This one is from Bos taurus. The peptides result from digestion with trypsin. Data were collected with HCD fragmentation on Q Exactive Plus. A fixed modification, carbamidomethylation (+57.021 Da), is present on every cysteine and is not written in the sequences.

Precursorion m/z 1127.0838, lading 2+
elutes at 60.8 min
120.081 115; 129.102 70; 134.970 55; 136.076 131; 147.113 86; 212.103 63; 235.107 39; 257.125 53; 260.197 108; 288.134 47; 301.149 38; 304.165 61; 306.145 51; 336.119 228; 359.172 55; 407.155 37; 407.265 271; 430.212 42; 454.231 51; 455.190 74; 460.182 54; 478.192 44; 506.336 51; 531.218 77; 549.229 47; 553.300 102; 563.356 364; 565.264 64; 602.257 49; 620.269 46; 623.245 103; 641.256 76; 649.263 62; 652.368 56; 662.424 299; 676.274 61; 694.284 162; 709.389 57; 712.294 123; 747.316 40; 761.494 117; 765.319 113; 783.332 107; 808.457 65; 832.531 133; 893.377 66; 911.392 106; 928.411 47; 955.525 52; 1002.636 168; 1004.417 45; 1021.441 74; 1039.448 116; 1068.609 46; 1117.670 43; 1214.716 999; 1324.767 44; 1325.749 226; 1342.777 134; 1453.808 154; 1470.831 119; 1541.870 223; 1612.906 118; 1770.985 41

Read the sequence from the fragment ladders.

For the precursor at m/z 1127.0838 in charge state 2+, the neutral mass is 2252.153 Da.

The y ladder begins at 19.018 (water plus a proton) and is read from the C-terminus:
y1 147.113: +128.095 = K
y2 260.197: +113.084 = L/I
y3 407.265: +147.068 = F
y4 506.336: +99.071 = V
y5 563.356: +57.020 = G
y6 662.424: +99.068 = V
y7 761.494: +99.070 = V
y8 832.531: +71.037 = A
y10 1002.636: +170.105 = perhaps A + V, or G + L/I (order unknown)
y11 1117.670: +115.034 = D
y12 1214.716: +97.046 = P
y13 1342.777: +128.061 = Q
y14 1470.831: +128.054 = Q
y15 1541.870: +71.039 = A
y16 1612.906: +71.036 = A
y18 1770.985: +158.079 = perhaps A + S, or G + T (order unknown)
Difference between MH+ and the last y ion: 482.18 = a gap that this step does not resolve

b-ion ladder, read starting at the N-terminus, from a single proton (1.007):
b? 336.119: +335.112 = a gap that this step does not resolve
b? 641.256: +305.137 = a gap that this step does not resolve
b? 712.294: +71.038 = A
b? 783.332: +71.038 = A
b? 911.392: +128.060 = Q
b? 1039.448: +128.056 = Q

Across the two ladders, b 336.119 to the complement of y 1770.985: 147.06 = F

Together the steps give {335.112}F{158.079}AAQQPD{170.105}AVVGVFLK, with each open stretch written as its mass. L is written for L/I.

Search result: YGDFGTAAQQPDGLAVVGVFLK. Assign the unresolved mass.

YGD accounts for the 335.112 gap (calc. 335.112).
GT accounts for the 158.079 gap (calc. 158.069).
GL accounts for the 170.105 gap (calc. 170.106).
Calculated mass 2252.148 Da; observed 2252.153 Da.

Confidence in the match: 99%
Marked peaks: 120.081 (imm. F), 129.102 (y1-H2O), 136.076 (imm. Y), 147.113 (y1), 257.125 (internal QQ), 260.197 (y2), 288.134 (internal FGT-H2O), 301.149 (internal GTAA), 304.165 (internal GVF), 306.145 (internal FGT), 336.119 (b3), 407.265 (y3), 454.231 (internal PDGLA), 506.336 (y4), 553.300 (internal PDGLAV), 563.356 (y5), 623.245 (b6-H2O), 641.256 (b6), 662.424 (y6), 694.284 (b7-H2O), 712.294 (b7), 761.494 (y7), 765.319 (b8-H2O), 783.332 (b8), 832.531 (y8), 893.377 (b9-H2O), 911.392 (b9), 1002.636 (y10), 1021.441 (b10-H2O), 1039.448 (b10), 1117.670 (y11), 1214.716 (y12), 1324.767 (y13-H2O), 1325.749 (y13-NH3), 1342.777 (y13), 1453.808 (y14-NH3), 1470.831 (y14), 1541.870 (y15), 1612.906 (y16), 1770.985 (y18)